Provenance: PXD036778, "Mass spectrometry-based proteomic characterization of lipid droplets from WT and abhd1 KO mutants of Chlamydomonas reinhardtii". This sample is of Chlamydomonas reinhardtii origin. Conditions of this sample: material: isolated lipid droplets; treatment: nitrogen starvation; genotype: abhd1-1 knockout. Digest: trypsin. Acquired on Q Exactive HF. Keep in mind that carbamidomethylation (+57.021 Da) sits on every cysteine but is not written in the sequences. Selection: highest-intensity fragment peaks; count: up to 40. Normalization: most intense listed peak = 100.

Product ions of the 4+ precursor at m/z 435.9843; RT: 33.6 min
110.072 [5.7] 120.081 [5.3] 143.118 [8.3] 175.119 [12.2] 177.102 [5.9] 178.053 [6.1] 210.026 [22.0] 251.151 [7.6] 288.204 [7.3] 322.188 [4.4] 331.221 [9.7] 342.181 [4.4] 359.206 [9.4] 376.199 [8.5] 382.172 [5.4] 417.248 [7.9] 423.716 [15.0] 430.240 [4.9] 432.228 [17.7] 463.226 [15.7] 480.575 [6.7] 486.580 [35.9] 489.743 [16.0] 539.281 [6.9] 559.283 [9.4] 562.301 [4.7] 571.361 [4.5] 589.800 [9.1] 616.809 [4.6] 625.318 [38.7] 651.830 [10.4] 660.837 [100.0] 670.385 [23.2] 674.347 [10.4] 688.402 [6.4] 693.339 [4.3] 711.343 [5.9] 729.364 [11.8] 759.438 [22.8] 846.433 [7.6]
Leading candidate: AVIHAATVDW[Dioxidation]AKDRR, probability 85% or something unlisted, probability 15%
Modified residues: dioxidation on W10
Mass error: +0.8 ppm
Matched intensity: 60%
Bonds covered: 9 of 14
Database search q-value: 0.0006
Precursor neutral mass: 1739.908 Da
Ion assignments:
mz,ion
175.119,y1
331.221,y2
432.228,y6^2
489.743,y7^2
539.281,y8^2
589.800,y9^2
625.318,y10^2
660.837,y11^2
729.364,y12^2
486.580,y12^3
423.716,y6-NH3^2
616.809,y10-NH3^2
651.830,y11-H2O^2
143.118,a2
251.151,int IH
322.188,int IHA
110.072,imm. H